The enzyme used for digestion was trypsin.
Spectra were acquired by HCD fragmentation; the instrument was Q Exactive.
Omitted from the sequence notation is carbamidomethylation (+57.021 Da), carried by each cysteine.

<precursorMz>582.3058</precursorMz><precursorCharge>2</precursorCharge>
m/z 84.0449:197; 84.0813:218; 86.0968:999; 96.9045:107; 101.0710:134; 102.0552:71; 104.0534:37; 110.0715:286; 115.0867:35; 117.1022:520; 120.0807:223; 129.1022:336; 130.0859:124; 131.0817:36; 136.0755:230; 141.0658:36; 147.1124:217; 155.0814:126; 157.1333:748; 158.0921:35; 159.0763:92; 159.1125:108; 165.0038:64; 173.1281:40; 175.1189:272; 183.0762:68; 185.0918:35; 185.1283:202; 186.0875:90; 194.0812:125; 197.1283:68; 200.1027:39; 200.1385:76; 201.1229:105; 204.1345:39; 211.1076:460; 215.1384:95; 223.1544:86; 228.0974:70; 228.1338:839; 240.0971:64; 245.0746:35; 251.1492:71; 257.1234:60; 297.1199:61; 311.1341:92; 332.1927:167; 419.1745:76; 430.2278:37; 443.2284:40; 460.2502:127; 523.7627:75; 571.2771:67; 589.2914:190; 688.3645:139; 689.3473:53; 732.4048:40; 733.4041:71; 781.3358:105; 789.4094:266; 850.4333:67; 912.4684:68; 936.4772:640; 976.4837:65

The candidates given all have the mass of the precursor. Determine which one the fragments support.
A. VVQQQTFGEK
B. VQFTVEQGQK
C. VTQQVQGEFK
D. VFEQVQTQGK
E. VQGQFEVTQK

Chosen: B (VQFTVEQGQK). How many b and y ions does each candidate match? 1 for A, 8 for B, 2 for C, 3 for D and 3 for E.

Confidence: confident, 99%
Matched peaks:
ion	m/z
b2	228.1338
y8	936.4772
b2-NH3	211.1076
y1-H2O	129.1022
y7	789.4094
immonium F	120.0807
immonium K-NH3	84.0813
y1	147.1124
immonium E-H2O	84.0449
y5	589.2914
y3	332.1927
y6	688.3645
immonium Q	101.0710
y4	460.2502
y1-NH3	130.0859
a2	200.1385
y9-H2O^2	523.7627
immonium E	102.0552
y5-H2O	571.2771
y4-NH3	443.2284